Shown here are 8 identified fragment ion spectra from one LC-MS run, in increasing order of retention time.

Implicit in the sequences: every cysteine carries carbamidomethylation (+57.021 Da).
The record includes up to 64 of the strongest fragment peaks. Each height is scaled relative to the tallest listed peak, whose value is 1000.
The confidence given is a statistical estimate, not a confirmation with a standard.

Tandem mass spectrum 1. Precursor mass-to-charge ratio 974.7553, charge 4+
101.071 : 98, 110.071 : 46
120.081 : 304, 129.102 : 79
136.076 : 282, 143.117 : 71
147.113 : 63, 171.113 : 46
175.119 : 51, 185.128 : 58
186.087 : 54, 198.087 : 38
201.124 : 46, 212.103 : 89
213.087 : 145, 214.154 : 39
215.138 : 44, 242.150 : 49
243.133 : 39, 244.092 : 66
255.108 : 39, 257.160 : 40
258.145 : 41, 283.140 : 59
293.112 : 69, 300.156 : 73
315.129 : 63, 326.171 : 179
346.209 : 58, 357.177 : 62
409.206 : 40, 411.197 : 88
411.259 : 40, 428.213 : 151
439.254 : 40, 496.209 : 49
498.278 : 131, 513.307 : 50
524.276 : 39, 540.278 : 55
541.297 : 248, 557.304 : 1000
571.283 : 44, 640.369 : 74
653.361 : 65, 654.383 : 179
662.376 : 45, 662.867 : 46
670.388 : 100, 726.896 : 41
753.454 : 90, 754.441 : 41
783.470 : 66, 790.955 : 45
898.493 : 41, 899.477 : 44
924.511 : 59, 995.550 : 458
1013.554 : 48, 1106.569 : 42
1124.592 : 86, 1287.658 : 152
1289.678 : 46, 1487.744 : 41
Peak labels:
- 101.07: imm. Q
- 120.08: imm. F
- 129.10: y1-H2O
- 136.08: imm. Y
- 143.12: int GI-CO
- 147.11: y1
- 171.11: int GI
- 185.13: b2
- 186.09: int AN
- 201.12: int SL
- 212.10: int PN
- 213.09: int PD
- 214.15: int QL-CO
- 242.15: int QL
- 244.09: int DQ
- 257.16: y2-H2O
- 258.15: y2-NH3
- 283.14: int PNA
- 293.11: int YE
- 300.16: b3
- 315.13: int ADQ
- 326.17: int PDL
- 346.21: y3
- 357.18: int DQL
- 411.20: int PNAQ
- 428.21: b4
- 439.25: int PDLI
- 498.28: y9^2
- 524.28: b5-NH3
- 540.28: y5-NH3
- 541.30: b5
- 557.30: y5
- 653.36: y6-NH3
- 654.38: b6
- 670.39: y6
- 753.45: b7
- 783.47: y7
- 898.49: y8
- 924.51: b10
- 995.55: y9
- 1124.59: y10
- 1287.66: y11
Likeliest peptide: IADQLIVGGGIANTFVAAQGNNVGQSLYEPDLIPNAQK - 0.90

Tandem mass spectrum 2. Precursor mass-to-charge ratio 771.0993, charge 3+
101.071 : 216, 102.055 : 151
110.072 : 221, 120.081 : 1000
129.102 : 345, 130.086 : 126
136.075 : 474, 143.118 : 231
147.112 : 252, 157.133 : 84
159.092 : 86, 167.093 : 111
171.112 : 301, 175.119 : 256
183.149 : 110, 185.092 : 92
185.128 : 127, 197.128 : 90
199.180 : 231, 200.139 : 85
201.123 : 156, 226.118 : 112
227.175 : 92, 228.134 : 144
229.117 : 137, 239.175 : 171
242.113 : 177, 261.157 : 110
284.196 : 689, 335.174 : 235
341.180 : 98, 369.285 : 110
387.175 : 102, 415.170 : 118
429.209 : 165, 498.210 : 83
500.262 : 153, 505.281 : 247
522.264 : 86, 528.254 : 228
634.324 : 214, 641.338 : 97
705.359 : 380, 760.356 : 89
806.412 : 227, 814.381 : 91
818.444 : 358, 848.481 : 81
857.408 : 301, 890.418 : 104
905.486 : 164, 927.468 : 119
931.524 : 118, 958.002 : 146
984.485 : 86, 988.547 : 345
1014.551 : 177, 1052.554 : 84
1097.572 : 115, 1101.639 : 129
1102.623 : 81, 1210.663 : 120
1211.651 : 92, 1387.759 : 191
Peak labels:
- 101.07: imm. Q
- 102.06: imm. E
- 110.07: imm. H
- 129.10: y1-H2O
- 130.09: y1-NH3
- 136.08: imm. Y
- 143.12: a2
- 147.11: y1
- 157.13: int LA-CO
- 171.11: b2
- 185.13: int LA
- 199.18: int II-CO
- 227.18: int II
- 228.13: int GLG
- 284.20: b3
- 335.17: y3
- 415.17: int GYGH
- 505.28: y5
- 634.32: y6
- 705.36: y7
- 818.44: y8
- 931.52: y9
- 958.00: y19^2
- 988.55: y10
- 1014.55: y20^2
- 1101.64: y11
- 1210.66: b12
- 1387.76: y14
Likeliest peptide: LGIIGYGHIGTQLGILAEGLGMK - 0.99
Likely also present: VEGTEPTTAFNLFVGNLNFNK/3 at m/z 771.39, with b2 229.12, y2 261.16, y4 522.26, y7 806.41, y8 905.49, y9 1052.55

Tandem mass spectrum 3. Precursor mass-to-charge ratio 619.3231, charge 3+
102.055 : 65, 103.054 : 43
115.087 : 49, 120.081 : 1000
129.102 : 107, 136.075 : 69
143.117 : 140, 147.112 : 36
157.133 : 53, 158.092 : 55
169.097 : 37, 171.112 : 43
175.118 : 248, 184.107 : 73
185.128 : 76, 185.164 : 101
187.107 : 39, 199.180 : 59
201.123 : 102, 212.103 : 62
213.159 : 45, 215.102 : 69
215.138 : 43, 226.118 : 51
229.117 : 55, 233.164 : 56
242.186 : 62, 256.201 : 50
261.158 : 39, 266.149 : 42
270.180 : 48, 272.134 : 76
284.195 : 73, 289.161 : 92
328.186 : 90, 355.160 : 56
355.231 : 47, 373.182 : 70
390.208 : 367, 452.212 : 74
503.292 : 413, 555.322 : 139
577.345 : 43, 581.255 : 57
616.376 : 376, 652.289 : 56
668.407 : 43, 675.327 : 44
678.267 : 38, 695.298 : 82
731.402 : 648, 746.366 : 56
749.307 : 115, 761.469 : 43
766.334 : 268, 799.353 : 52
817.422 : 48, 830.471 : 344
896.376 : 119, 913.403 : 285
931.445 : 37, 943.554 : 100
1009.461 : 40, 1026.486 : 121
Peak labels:
- 102.06: imm. E
- 120.08: imm. F
- 158.09: y1-NH3
- 169.10: int PA
- 175.12: y1
- 184.11: a2
- 185.16: int LV-CO
- 187.11: int VD-CO
- 201.12: int DL-CO
- 212.10: b2
- 213.16: int LV
- 215.10: int VD
- 215.14: int IT
- 226.12: int PAG
- 229.12: int DL
- 233.16: int FL-CO
- 261.16: int FL
- 266.15: int PPA
- 272.13: y2-NH3
- 289.16: y2
- 328.19: int LVD
- 355.16: int PAGE
- 373.18: y3-NH3
- 390.21: y3
- 452.21: int PPAGE
- 503.29: y4
- 581.26: int PPAGEE
- 616.38: y5
- 678.27: b7-NH3
- 695.30: b7
- 731.40: y6
- 749.31: b8-NH3
- 766.33: b8
- 830.47: y7
- 896.38: b9-NH3
- 913.40: b9
- 943.55: y8
- 1009.46: b10-NH3
- 1026.49: b10
Likeliest peptide: NPPAGEEAFLVDLITNR - 0.99

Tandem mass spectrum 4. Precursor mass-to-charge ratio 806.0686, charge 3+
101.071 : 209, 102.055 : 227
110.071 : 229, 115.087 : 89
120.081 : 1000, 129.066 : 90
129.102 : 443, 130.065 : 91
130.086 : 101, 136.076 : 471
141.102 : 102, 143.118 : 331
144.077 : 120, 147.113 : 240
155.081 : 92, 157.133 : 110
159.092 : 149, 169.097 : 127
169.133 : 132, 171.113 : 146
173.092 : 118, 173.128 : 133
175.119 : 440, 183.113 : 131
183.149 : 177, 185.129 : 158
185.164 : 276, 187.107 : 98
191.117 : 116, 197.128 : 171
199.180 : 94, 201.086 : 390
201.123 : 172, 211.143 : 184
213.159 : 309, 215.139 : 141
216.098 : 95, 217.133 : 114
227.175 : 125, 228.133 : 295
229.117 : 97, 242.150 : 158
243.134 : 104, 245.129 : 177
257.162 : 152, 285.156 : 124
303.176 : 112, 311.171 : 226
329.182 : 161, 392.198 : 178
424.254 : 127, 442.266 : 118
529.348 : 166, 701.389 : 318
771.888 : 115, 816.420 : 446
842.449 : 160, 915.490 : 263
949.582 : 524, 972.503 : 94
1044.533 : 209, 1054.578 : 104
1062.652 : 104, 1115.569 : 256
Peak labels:
- 101.07: imm. Q
- 102.06: imm. E
- 175.12: y1
- 228.13: b2
- 242.15: int GLA
- 303.18: y2
- 311.17: b3-H2O
- 329.18: b3
- 424.25: b4-H2O
- 442.27: b4
- 529.35: y4
- 701.39: y6
- 816.42: y7
- 915.49: y8
- 1044.53: y9
- 1115.57: y10
Likeliest peptide: LNTIISEACEGLAEVDGDLIQR - 0.99

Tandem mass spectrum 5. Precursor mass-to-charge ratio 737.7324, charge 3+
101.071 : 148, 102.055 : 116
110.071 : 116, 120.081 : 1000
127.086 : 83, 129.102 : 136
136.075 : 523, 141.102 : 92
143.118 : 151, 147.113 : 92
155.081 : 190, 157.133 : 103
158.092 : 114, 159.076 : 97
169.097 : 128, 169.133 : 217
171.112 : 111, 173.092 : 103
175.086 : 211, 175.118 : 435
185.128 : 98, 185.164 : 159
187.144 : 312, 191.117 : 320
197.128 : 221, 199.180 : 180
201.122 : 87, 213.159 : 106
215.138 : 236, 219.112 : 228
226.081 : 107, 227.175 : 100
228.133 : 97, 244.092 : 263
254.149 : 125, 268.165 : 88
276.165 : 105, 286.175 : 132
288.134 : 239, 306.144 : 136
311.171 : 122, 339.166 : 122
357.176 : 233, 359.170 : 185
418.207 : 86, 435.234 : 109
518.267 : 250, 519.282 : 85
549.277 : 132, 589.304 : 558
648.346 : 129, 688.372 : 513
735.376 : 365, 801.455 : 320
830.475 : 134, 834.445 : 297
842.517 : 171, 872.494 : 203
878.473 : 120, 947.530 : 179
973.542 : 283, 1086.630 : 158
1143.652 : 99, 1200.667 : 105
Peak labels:
- 101.07: imm. Q
- 120.08: imm. F
- 136.08: imm. Y
- 143.12: int LG-CO
- 155.08: int TA-H2O
- 157.13: int AL-CO
- 158.09: y1-NH3
- 159.08: int SA
- 171.11: int LG
- 173.09: int TA
- 175.12: y1
- 185.13: int AL
- 185.16: int VI-CO
- 187.14: int IT-CO
- 191.12: a2
- 197.13: int IT-H2O
- 213.16: int VI
- 215.14: int IT
- 219.11: b2
- 268.17: int ITA-H2O
- 276.17: y2
- 286.18: int ITA
- 288.13: b3-H2O
- 306.14: b3
- 359.17: b4-H2O
- 518.27: y4
- 589.30: y5
- 688.37: y6
- 801.46: y7
- 872.49: y8
- 973.54: y9
- 1086.63: y10
Likeliest peptide: AFSALGAYGTSVITALVAQNTR - 0.90; alternatively ENLIYTYIGPVLVSVNPYR with an M+1 precursor - 0.05
The evidence is split between these peptides.

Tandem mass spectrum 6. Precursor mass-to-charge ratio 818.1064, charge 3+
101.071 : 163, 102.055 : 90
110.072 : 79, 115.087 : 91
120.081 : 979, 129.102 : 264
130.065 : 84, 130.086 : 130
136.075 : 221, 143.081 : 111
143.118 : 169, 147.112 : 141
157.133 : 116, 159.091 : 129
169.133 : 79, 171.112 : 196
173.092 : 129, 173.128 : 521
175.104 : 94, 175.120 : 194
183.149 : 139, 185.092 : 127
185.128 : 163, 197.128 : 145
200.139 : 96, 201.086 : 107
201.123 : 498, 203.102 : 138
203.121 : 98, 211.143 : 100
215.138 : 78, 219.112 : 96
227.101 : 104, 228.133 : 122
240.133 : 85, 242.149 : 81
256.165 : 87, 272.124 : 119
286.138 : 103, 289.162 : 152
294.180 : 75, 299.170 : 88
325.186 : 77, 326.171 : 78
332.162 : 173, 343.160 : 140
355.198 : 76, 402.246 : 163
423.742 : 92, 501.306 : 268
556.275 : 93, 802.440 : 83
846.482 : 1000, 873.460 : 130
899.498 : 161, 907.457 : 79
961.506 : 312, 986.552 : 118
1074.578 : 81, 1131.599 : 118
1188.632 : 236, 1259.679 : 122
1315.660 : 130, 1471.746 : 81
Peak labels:
- 120.08: imm. F
- 175.10: a2
- 175.12: y1
- 185.09: b2-H2O
- 203.10: b2
- 228.13: int GGL
- 286.14: b3-H2O
- 289.16: y3
- 299.17: int AGGL
- 326.17: int LDP
- 343.16: int GGLD
- 402.25: y4
- 423.74: y8^2
- 501.31: y5
- 846.48: y8
- 961.51: y9
- 1074.58: y10
- 1131.60: y11
- 1188.63: y12
- 1259.68: y13
Likeliest peptide: TTTTSLLASVFAAGGLDPTFVIGGR - 0.90

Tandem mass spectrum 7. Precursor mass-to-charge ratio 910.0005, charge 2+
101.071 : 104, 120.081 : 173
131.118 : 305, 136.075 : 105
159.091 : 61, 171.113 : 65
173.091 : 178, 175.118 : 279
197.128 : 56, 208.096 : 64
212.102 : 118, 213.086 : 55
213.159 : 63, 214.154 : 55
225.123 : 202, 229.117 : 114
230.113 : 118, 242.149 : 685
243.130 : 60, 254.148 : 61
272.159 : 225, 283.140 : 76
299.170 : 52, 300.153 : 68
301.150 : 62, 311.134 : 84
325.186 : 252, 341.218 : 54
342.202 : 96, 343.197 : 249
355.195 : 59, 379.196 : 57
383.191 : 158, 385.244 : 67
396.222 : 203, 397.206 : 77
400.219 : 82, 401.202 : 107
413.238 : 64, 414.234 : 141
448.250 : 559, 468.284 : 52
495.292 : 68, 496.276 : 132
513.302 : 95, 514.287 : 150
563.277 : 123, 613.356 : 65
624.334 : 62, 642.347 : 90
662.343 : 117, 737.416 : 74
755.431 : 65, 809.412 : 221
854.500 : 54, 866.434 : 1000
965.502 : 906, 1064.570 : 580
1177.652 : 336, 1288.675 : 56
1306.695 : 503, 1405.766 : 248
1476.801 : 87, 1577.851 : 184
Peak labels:
- 101.07: imm. Q
- 120.08: imm. F
- 171.11: int AV
- 173.09: int TA
- 175.12: y1
- 212.10: int QT-H2O
- 213.16: int LV
- 214.15: a2
- 225.12: b2-NH3
- 229.12: int VE
- 230.11: int QT
- 242.15: b2
- 254.15: int TAV-H2O
- 272.16: int TAV
- 283.14: int QTA-H2O
- 300.15: int AVE
- 301.15: int QTA
- 325.19: b3-H2O
- 342.20: int VEL
- 343.20: b3
- 396.22: b4-H2O
- 397.21: b4-NH3
- 400.22: int QTAV
- 401.20: int TAVE
- 413.24: int AVEL
- 414.23: b4
- 448.25: y4
- 495.29: b5-H2O
- 496.28: b5-NH3
- 513.30: b5
- 563.28: y5
- 624.33: b6-H2O
- 642.35: b6
- 662.34: y6
- 737.42: b7-H2O
- 755.43: b7
- 809.41: y7
- 854.50: b8
- 866.43: y8
- 965.50: y9
- 1064.57: y10
- 1177.65: y11
- 1288.68: y12-H2O
- 1306.70: y12
- 1405.77: y13
- 1476.80: y14
- 1577.85: y15
Likeliest peptide: LQTAVELVVGFVDSSVR - 0.99

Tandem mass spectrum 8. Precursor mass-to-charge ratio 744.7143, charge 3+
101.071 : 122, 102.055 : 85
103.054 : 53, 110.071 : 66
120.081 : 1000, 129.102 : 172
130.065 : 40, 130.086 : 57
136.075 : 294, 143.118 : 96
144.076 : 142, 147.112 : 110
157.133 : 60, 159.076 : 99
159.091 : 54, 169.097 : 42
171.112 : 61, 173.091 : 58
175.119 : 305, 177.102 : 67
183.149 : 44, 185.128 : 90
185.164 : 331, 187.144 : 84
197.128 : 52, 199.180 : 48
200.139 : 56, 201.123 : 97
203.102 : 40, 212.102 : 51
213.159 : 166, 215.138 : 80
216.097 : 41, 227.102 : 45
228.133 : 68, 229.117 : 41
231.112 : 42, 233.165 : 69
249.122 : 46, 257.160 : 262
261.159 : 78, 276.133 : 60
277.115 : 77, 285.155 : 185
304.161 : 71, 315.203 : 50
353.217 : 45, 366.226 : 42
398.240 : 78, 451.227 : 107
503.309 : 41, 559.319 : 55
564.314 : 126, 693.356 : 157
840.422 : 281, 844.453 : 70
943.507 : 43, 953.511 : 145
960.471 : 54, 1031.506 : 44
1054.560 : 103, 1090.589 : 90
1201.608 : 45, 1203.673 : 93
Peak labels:
- 102.06: imm. E
- 120.08: imm. F
- 157.13: int IA-CO
- 159.08: int GT
- 173.09: int TA
- 175.12: y1
- 185.13: int IA
- 185.16: a2
- 187.14: int TL-CO
- 197.13: int TL-H2O
- 213.16: b2
- 215.14: int TL
- 216.10: int GGT
- 231.11: int FT-H2O
- 233.17: int LF-CO
- 249.12: int FT
- 261.16: int LF
- 276.13: int AGF
- 277.12: int FE
- 304.16: y2
- 451.23: y3
- 559.32: b6
- 564.31: y4
- 693.36: y5
- 840.42: y6
- 953.51: y7
- 960.47: b11
- 1031.51: b12
- 1054.56: y8
- 1201.61: y9
Likeliest peptide: VIAGFAGGTADAFTLFELFER - 0.99

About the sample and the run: Proteolysis was carried out with trypsin. Acquisition details: instrument Q Exactive HF, fragmentation HCD.